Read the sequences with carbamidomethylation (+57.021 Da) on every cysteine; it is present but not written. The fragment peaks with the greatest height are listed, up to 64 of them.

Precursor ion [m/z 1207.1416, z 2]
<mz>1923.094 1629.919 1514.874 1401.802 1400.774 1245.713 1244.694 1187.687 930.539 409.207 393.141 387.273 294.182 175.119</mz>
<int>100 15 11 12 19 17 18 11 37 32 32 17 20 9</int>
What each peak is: 175.119 is y1 | 294.182 is int. VPP | 387.273 is y3 | 393.141 is b4 | 409.207 is int. PPVD | 930.539 is y8 | 1187.687 is y11 | 1244.694 is y12 | 1400.774 is y14
Proposed sequence: DGYGVPPVDLGVGGSIPFIADLVR
Certainty: 0.90
Molecular formula: C111H173N27O33; Calculated monoisotopic mass: 2412.2689 Da; Backbone bonds with an ion: 7 of 23

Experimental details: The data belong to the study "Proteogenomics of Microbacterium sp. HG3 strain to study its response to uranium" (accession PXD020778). Sample from Microbacterium sp. Sample details: strain: HG3. Digestion protease: trypsin. Instrument used: Q Exactive HF.